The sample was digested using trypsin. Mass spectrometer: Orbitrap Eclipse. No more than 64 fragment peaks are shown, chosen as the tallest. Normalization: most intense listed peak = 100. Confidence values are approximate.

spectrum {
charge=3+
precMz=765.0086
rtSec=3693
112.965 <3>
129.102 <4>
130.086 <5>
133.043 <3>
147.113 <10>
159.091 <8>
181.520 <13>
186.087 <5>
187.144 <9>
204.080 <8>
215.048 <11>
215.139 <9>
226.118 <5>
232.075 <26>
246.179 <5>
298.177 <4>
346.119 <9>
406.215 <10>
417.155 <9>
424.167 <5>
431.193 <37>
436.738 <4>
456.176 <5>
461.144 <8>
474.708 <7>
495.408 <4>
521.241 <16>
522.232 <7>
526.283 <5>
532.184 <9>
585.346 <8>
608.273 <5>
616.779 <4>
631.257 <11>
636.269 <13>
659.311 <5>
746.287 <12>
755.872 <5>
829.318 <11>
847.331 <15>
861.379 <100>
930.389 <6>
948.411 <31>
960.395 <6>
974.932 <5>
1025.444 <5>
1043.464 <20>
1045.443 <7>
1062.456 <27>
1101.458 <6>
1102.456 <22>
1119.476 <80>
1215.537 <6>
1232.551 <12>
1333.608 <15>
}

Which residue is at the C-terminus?
K, lysine.

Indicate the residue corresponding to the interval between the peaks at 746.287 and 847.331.
Gap of 101.044 observed, consistent with residue mass 101.048 for threonine (T).

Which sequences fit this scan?
1. AC[Carbamidomethyl]NADVDTLTLGNSPQDDC[Carbamidomethyl]VK	very high

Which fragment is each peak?
y(1)	147.11
y(2)	246.18
y(3)	406.22
y(4)	521.24
y(5)	636.27
y(7)	861.38
y(7)++	431.19
y(8)	948.41
y(8)++	474.71
y(9)	1062.46
y(10)	1119.48
y(11)	1232.55
y(11)++	616.78
y(12)	1333.61
b(2)	232.08
b(3)	346.12
b(4)	417.16
b(5)	532.18
b(6)	631.26
b(7)	746.29
b(8)	847.33
y(1)-H2O	129.10
y(1)-NH3	130.09
y(8)-H2O	930.39
y(10)-H2O	1101.46
y(10)-NH3	1102.46
y(11)-NH3	1215.54
y(11)-NH3++	608.27
b(8)-H2O	829.32
a(2)	204.08
int. NA	186.09
int. TL-CO	187.14
int. TL	215.14
int. PQ	226.12
int. PQDD	456.18
int. C[Carbamidomethyl]NAD	461.14
C(cam) immonium	133.04